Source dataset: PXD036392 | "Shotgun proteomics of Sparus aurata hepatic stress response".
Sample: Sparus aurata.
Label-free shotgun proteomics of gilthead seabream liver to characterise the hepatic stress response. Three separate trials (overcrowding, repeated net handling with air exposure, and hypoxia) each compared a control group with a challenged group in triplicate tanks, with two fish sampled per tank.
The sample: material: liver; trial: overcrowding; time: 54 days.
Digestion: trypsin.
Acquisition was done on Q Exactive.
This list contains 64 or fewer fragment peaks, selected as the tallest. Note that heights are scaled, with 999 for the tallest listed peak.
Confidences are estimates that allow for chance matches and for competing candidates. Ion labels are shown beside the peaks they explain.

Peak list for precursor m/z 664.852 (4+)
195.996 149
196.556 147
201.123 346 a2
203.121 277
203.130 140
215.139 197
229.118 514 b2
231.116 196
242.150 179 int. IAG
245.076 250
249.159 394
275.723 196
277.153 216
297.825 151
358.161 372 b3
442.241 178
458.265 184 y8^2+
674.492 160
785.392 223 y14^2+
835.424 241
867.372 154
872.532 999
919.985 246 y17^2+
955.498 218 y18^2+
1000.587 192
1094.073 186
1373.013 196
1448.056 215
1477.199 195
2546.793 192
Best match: LDEIYIAGLVSHSDLDDRAIEALK
Confidence in the match: fairly high
Could also be: nothing close
Elemental formula: C117H190N30O40
Theoretical neutral mass: 2655.3756 Da
Bonds covered: 6 of 23
Organism: Sparus aurata
Observed mass: 2655.379 Da